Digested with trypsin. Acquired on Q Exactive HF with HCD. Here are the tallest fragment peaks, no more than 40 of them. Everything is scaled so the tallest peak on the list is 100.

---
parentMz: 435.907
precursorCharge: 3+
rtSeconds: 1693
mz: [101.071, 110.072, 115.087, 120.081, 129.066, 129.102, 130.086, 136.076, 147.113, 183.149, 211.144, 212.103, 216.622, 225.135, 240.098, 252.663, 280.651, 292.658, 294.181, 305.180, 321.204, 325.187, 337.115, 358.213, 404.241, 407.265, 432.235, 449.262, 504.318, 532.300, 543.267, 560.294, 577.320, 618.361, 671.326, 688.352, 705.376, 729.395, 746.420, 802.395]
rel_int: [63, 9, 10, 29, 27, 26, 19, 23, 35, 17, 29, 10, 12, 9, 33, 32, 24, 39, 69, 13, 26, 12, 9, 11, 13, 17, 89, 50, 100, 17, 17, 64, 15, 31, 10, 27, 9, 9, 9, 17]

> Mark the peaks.
y1 +K 147.113; y2 +F 294.181; y3 +L 407.265; y4 +P 504.318; y4++ 252.663; y5 +N 618.361; y6 +Q 746.420; b3 +RFQ 432.235; b3++ 216.622; b4 +Q 560.294; b4++ 280.651; b5 +Q 688.352; b6 +N 802.395; y1-H2O 129.102; y1-NH3 130.086; y6-NH3 729.395; b4-NH3 543.267; b5-NH3 671.326; a3 404.241; a4 532.300; int. PL-CO 183.149; int. PL 211.144; int. NP 212.103; int. NPL 325.187; int. PLF 358.213; Q immonium 101.071; F immonium 120.081

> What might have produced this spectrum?
RFQQQNPLFK 99%

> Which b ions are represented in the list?
b3, b4, b5 and b6.

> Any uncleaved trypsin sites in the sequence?
1, after R1.

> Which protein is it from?
Small ribosomal subunit protein bS18 (rpsR, Q0K9E7), residues 13 to 22.

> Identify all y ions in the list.
y1, y2, y3, y4, y5 and y6.